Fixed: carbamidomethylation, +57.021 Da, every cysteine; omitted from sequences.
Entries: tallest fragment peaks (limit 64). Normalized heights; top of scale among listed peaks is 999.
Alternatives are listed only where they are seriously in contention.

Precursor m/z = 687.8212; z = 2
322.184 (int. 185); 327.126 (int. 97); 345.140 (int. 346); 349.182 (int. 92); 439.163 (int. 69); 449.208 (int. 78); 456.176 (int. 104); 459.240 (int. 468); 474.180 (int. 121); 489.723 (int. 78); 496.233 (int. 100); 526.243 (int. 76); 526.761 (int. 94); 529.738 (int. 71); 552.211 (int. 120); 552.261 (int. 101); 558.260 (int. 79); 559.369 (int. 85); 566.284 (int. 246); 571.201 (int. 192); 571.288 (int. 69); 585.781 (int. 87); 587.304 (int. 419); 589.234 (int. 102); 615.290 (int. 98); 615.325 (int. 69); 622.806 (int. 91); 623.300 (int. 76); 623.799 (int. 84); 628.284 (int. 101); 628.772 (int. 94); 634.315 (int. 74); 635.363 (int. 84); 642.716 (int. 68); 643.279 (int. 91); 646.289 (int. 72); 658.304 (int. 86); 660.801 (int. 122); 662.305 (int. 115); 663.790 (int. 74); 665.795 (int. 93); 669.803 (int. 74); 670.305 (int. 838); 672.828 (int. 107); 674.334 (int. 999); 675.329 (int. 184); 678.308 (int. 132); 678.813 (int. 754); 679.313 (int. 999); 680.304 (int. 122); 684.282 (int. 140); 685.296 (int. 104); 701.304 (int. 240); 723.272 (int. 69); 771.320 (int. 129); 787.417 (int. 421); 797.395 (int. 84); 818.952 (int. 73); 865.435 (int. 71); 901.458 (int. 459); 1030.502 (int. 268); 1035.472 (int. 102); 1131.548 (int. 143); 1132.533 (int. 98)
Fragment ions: y2 +FR at 322.184; y3 +H at 459.240; y4 +Q at 587.304; y5 +S at 674.334; y6 +L at 787.417; y7 +N at 901.458; y8 +E at 1030.502; y9 +T at 1131.548; y9++ at 566.284; y10++ +N at 623.300; b3 +[+42.0106]-SNT at 345.140; b4 +E at 474.180; b6 +NL at 701.304; b3-H2O at 327.126; b4-H2O at 456.176; b5-NH3 at 571.201; b6-NH3 at 684.282; b7-NH3 at 771.320; precursor-H2O++ at 678.813; precursor-NH3++ at 679.313; y10++ isotope at 623.799
Peptide candidates:
1. [+42.0106]-SNTENLSQHFR | more likely than not
Precursor neutral mass: 1373.628 Da

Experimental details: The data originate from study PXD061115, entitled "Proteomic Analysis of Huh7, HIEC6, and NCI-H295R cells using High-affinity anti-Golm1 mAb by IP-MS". Sample organism: Homo sapiens. Sample details: strain: HIEC-6; treatment: anti-Golm1 (GP73) antibody pull-down; extract: immunoprecipitation. Cleavage enzyme: trypsin. Data were collected on Bruker Daltonics timsTOF series.